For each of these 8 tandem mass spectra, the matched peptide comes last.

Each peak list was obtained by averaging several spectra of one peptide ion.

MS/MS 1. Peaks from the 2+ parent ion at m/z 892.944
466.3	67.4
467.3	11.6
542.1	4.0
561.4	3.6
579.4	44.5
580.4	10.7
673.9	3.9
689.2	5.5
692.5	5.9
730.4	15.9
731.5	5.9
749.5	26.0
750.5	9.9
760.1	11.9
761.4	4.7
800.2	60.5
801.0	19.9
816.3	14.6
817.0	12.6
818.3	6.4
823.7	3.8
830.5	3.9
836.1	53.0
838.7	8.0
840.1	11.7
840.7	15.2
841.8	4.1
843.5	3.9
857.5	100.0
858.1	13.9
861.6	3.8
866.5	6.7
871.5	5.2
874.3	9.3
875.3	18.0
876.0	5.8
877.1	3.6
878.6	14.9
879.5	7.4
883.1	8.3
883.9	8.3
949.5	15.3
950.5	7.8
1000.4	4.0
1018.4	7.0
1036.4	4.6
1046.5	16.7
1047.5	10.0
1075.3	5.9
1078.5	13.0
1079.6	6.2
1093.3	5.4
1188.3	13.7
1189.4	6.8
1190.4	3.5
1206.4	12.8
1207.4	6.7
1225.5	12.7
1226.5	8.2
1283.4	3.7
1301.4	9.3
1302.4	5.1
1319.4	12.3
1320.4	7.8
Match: ESTELFEAEGILPGHR (very high)
Molecular formula: C78H121N21O27
Explained intensity: 47%
Cleavages seen: 8 of 15
Order not fixed by the main ion series: E1-L5, P13-R16
Peaks accounted for:
| m/z | ion |
|---|---|
| 466.3 | y4 |
| 579.4 | y5 |
| 692.5 | y6 |
| 749.5 | y7 |
| 878.6 | y8 |
| 949.5 | y9 |
| 1078.5 | y10 |
| 1225.5 | y11 |
| 836.1 | b7 |
| 1036.4 | b9 |
| 1093.3 | b10 |
| 1206.4 | b11 |
| 1319.4 | b12 |
| 561.4 | y5-H2O |
| 542.1 | b5-H2O |
| 689.2 | b6-H2O |
| 818.3 | b7-H2O |
| 1018.4 | b9-H2O |
| 1075.3 | b10-H2O |
| 883.9 | p-H2O 2+ |
| 467.3 | y4 M+1 |
| 580.4 | y5 M+1 |
| 750.5 | y7 M+1 |
| 879.5 | y8 M+1 |
| 950.5 | y9 M+1 |
| 1079.6 | y10 M+1 |
| 1207.4 | b11 M+1 |
| 1226.5 | y11 M+1 |
| 1320.4 | b12 M+1 |

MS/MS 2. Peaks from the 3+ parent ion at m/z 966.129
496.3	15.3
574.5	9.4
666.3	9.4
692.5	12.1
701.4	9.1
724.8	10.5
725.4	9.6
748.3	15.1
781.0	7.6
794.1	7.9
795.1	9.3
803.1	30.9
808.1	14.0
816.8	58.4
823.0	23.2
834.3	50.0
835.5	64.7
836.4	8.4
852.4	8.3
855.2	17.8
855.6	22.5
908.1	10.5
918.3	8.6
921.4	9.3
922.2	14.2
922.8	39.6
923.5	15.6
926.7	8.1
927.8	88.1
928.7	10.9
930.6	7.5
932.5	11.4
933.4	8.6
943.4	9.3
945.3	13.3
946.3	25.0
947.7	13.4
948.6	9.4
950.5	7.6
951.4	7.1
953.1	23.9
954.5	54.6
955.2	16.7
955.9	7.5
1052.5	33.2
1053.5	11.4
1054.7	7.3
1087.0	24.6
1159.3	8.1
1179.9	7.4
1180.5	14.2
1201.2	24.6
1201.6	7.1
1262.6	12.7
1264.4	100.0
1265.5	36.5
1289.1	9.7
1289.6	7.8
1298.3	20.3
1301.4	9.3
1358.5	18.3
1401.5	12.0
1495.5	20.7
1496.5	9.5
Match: DSVESRDEAAVAAGHHPDSLWGLPHSR (very high)
Molecular formula: C123H186N40O42
Explained intensity: 55%
Cleavages seen: 15 of 26
Order not fixed by the main ion series: S2-V3, E4-E8, A10-V11, P17-D18, S19-L20, G22-L23, P24-S26
Peaks accounted for:
| m/z | ion |
|---|---|
| 496.3 | y4 |
| 666.3 | y6 |
| 852.4 | y7 |
| 1052.5 | y9 |
| 1264.4 | y11 |
| 1401.5 | y12 |
| 701.4 | y12 2+ |
| 834.3 | y15 2+ |
| 954.5 | y18 2+ |
| 1298.3 | y24 2+ |
| 927.8 | y26 3+ |
| 918.3 | b8 |
| 1159.3 | b11 |
| 1301.4 | b13 |
| 1358.5 | b14 |
| 1495.5 | b15 |
| 748.3 | b15 2+ |
| 816.8 | b16 2+ |
| 922.8 | b18 2+ |
| 1201.2 | b23 2+ |
| 908.1 | b26 3+ |
| 1053.5 | y9 M+1 |
| 1265.5 | y11 M+1 |
| 1496.5 | b15 M+1 |

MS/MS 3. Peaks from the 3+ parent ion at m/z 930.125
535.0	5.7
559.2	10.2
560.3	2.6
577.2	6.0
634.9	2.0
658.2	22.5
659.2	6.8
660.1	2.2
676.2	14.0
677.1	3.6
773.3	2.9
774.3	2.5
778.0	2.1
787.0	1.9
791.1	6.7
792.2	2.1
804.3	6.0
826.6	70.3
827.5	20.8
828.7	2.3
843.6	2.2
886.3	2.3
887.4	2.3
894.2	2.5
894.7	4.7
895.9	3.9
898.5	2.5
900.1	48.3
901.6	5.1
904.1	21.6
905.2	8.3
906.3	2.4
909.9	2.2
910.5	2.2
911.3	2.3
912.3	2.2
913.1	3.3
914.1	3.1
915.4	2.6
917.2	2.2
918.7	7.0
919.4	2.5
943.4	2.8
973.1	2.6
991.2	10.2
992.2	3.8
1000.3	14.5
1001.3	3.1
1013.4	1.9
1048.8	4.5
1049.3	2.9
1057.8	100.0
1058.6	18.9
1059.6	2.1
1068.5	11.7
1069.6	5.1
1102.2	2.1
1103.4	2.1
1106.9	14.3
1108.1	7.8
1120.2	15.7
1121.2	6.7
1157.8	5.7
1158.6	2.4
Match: C[+39.9949]FANTVNLSFPSAQSLPASDTHLTVK (high)
Explained intensity: 41%
Cleavages seen: 6 of 25
Order not fixed by the main ion series: C1-T5, L8-S9, P11-L16, P17-K26
Peaks accounted for:
| m/z | ion |
|---|---|
| 1068.5 | y10 |
| 826.6 | y16 2+ |
| 900.1 | y17 2+ |
| 1000.3 | y19 2+ |
| 1106.9 | y21 2+ |
| 577.2 | b5 |
| 676.2 | b6 |
| 991.2 | y19-H2O 2+ |
| 559.2 | b5-H2O |
| 658.2 | b6-H2O |
| 560.3 | b5-H2O M+1 |
| 677.1 | b6 M+1 |
| 1069.6 | y10 M+1 |

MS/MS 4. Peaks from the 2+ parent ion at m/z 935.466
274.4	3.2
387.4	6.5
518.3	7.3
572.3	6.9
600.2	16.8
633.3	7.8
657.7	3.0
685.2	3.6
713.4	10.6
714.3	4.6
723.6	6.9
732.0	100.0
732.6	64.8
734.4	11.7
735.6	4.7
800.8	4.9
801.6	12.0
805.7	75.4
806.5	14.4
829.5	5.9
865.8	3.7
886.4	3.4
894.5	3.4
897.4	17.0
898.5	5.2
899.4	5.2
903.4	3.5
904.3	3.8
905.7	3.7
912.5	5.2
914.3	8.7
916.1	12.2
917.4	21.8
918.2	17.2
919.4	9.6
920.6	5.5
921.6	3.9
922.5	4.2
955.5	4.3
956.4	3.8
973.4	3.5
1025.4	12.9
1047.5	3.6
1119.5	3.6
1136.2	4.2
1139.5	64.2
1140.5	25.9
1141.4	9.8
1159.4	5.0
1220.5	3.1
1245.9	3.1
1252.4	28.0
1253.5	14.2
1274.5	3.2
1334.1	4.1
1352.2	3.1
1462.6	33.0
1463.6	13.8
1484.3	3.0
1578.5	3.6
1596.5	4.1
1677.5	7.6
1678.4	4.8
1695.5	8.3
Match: EMFPIINQYTDMLVR (very high)
Molecular formula: C84H132N20O24S2
Explained intensity: 62%
Cleavages seen: 12 of 14
Order not fixed by the main ion series: E1-M2, P4-I5
Peaks accounted for:
| m/z | ion |
|---|---|
| 387.4 | y3 |
| 518.3 | y4 |
| 633.3 | y5 |
| 734.4 | y6 |
| 897.4 | y7 |
| 1025.4 | y8 |
| 1139.5 | y9 |
| 1252.4 | y10 |
| 1462.6 | y12 |
| 732.0 | y12 2+ |
| 805.7 | y13 2+ |
| 973.4 | b8 |
| 1596.5 | b13 |
| 1695.5 | b14 |
| 600.2 | b5-H2O |
| 713.4 | b6-H2O |
| 955.5 | b8-H2O |
| 1119.5 | b9-NH3 |
| 1220.5 | b10-NH3 |
| 714.3 | b6-H2O M+1 |
| 735.6 | y6 M+1 |
| 898.5 | y7 M+1 |
| 1140.5 | y9 M+1 |
| 1253.5 | y10 M+1 |
| 1463.6 | y12 M+1 |

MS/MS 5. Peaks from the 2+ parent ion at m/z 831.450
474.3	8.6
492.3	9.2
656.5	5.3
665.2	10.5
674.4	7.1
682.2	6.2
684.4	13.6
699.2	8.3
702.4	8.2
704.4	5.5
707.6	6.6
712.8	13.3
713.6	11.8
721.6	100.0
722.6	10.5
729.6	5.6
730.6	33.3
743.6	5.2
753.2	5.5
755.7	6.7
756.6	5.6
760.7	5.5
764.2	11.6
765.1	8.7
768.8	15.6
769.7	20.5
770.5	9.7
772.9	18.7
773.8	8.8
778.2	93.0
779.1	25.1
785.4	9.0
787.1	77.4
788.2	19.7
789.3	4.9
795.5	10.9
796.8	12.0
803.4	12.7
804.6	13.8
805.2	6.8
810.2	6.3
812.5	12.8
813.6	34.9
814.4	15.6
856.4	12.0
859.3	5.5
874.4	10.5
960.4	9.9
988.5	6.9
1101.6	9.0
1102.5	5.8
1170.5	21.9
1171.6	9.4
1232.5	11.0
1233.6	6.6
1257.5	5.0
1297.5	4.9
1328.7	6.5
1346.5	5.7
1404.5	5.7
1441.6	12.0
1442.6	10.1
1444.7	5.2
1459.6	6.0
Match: EKFSPLTANLMNLLA (very high)
Molecular formula: C75H124N18O22S
Explained intensity: 35%
Cleavages seen: 12 of 14
Order not fixed by the main ion series: E1-K2, P5-L6
Peaks accounted for:
| m/z | ion |
|---|---|
| 859.3 | y8 |
| 960.4 | y9 |
| 1170.5 | y11 |
| 1257.5 | y12 |
| 1404.5 | y13 |
| 492.3 | b4 |
| 702.4 | b6 |
| 803.4 | b7 |
| 874.4 | b8 |
| 988.5 | b9 |
| 1101.6 | b10 |
| 1232.5 | b11 |
| 1346.5 | b12 |
| 1459.6 | b13 |
| 730.6 | b13 2+ |
| 787.1 | b14 2+ |
| 474.3 | b4-H2O |
| 684.4 | b6-H2O |
| 785.4 | b7-H2O |
| 856.4 | b8-H2O |
| 1328.7 | b12-H2O |
| 1441.6 | b13-H2O |
| 1102.5 | b10 M+1 |
| 1171.6 | y11 M+1 |
| 1233.6 | b11 M+1 |

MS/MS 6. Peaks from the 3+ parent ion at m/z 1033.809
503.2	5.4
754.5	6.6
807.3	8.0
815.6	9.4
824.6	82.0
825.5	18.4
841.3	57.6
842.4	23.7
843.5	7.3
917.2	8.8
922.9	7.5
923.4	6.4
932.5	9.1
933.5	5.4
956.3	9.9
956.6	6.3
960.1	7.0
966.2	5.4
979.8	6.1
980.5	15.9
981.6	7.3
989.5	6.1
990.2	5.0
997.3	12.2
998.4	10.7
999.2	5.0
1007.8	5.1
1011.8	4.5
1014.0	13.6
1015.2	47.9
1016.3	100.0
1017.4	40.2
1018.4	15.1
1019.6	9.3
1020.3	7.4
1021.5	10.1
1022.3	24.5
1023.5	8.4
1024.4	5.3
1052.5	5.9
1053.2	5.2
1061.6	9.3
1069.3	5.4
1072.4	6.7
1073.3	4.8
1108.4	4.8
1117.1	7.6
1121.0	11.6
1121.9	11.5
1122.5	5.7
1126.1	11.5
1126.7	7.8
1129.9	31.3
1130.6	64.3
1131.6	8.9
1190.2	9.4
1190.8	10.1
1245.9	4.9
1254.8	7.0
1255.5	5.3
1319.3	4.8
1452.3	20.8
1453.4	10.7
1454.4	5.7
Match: FGEEEEKEEETDSRTPHLDSPGISQPR (high)
Molecular formula: C129H199N37O52
Explained intensity: 45%
Cleavages seen: 10 of 26
Order not fixed by the main ion series: F1-E5, T11-D12, S13-H17, S20-R27
Peaks accounted for:
| m/z | ion |
|---|---|
| 841.3 | y8 |
| 956.3 | y9 |
| 1069.3 | y10 |
| 824.6 | y15 2+ |
| 932.5 | y17 2+ |
| 997.3 | y18 2+ |
| 1061.6 | y19 2+ |
| 1126.1 | y20 2+ |
| 1190.2 | y21 2+ |
| 1254.8 | y22 2+ |
| 1452.3 | b12 |
| 1016.3 | b17 2+ |
| 1072.4 | b18 2+ |
| 1129.9 | b19 2+ |
| 1121.0 | b19-H2O 2+ |
| 842.4 | y8 M+1 |
| 1453.4 | b12 M+1 |

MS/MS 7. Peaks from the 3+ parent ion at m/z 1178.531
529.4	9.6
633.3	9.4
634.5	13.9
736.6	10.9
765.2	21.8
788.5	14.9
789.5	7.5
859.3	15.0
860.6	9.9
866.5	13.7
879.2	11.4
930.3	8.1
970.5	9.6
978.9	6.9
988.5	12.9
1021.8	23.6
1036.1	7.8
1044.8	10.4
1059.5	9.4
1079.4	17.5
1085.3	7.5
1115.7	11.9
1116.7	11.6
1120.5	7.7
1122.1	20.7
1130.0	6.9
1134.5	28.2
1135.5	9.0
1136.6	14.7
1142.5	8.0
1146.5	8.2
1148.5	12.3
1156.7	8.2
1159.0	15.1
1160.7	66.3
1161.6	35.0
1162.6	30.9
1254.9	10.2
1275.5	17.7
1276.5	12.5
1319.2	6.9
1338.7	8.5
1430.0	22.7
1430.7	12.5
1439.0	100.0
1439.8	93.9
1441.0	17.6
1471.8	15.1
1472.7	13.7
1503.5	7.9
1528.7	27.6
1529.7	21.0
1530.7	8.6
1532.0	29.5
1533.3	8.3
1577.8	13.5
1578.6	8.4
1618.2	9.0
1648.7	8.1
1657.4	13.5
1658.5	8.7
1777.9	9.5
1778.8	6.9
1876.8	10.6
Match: AVEGDGEPAAEHSDVLAEVEGPVDTAEAGSDSHTGK (very high)
Molecular formula: C145H225N41O62
Explained intensity: 56%
Cleavages seen: 19 of 35
Order not fixed by the main ion series: A1-V2, G4-D5, G6-E7, P8-A10, H12-D14, V15-L16, P22-V23, G29-K36
Peaks accounted for:
| m/z | ion |
|---|---|
| 788.5 | y8 |
| 859.3 | y9 |
| 988.5 | y10 |
| 1059.5 | y11 |
| 1160.7 | y12 |
| 1275.5 | y13 |
| 1471.8 | y15 |
| 736.6 | y15 2+ |
| 1528.7 | y16 |
| 765.2 | y16 2+ |
| 879.2 | y18 2+ |
| 978.9 | y20 2+ |
| 1085.3 | y22 2+ |
| 1254.9 | y25 2+ |
| 1319.2 | y26 2+ |
| 1439.0 | y29 2+ |
| 1532.0 | y31 2+ |
| 1021.8 | y31 3+ |
| 1618.2 | y33 2+ |
| 1122.1 | y34 3+ |
| 1577.8 | b16 |
| 1648.7 | b17 |
| 1777.9 | b18 |
| 1876.8 | b19 |
| 930.3 | b19-H2O 2+ |
| 529.4 | y5 or b6 |
| 1142.5 | y23 2+ or y12-H2O |
| 1161.6 | y12 M+1 |
| 1276.5 | y13 M+1 |
| 1472.7 | y15 M+1 |
| 1529.7 | y16 M+1 |
| 1778.8 | b18 M+1 |

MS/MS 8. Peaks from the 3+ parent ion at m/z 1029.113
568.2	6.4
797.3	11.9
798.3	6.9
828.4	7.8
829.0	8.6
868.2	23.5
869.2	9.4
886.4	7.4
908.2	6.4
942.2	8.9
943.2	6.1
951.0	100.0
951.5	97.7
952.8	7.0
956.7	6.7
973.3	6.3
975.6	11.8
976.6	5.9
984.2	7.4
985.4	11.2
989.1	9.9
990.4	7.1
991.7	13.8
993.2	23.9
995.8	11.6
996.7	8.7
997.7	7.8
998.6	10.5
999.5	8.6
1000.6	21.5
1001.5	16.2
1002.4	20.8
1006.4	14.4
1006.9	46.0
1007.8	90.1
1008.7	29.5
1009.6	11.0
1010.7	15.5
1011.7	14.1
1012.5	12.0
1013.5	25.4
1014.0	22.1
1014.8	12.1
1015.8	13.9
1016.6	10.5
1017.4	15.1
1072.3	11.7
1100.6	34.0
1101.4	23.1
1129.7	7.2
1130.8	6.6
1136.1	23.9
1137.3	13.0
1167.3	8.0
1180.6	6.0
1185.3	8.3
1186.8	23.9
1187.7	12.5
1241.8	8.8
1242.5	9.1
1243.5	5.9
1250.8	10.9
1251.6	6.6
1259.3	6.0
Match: C[+39.9949]PESEQTAWIPFHGHC[+57.0215]YYIESSFTR (high)
Explained intensity: 34%
Cleavages seen: 9 of 24
Order not fixed by the main ion series: C1-E5, P11-F12, H13-Y17, Y18-I19, E20-R25
Peaks accounted for:
| m/z | ion |
|---|---|
| 1002.4 | y8 |
| 829.0 | y13 2+ |
| 951.0 | y15 2+ |
| 1007.8 | y16 2+ |
| 1100.6 | y17 2+ |
| 1136.1 | y18 2+ |
| 1186.8 | y19 2+ |
| 1250.8 | y20 2+ |
| 886.4 | b8 |
| 1072.3 | b9 |
| 1185.3 | b10 |
| 1180.6 | b19 2+ |
| 568.2 | b5-H2O |
| 797.3 | b7-H2O |

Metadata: The sample was prepared from Rattus norvegicus. For these spectra the fragmentation method was CID. Low-resolution MS/MS; allow 0.5 m/z on fragment masses.